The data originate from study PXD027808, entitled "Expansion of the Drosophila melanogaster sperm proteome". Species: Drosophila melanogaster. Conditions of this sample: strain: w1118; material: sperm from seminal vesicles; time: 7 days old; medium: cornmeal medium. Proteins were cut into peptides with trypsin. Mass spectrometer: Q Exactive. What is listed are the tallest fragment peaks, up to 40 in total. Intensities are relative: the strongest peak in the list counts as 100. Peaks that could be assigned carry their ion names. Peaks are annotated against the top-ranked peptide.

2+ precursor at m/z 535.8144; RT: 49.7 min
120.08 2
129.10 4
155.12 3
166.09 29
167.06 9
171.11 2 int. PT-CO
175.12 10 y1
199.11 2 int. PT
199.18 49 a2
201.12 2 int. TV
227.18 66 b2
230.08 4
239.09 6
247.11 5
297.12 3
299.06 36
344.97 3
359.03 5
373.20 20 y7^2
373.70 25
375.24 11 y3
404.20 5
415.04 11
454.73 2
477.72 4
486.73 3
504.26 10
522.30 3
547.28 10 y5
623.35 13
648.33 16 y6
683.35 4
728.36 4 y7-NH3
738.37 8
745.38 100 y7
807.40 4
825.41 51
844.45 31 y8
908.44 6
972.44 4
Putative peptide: IIVPTGDTVR (99%)
Modified residues: none; Bond coverage: 6 of 9; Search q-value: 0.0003; Precursor neutral mass: 1069.614 Da; Residues the ladder does not order: G6-D7, T8-V9
Probably mixed in: VM[+15.9949]SDTSFLR (2+, m/z 536.26): b2 247.11, y4 522.30, y5 623.35, y6 738.37, y7 825.41, y8 972.44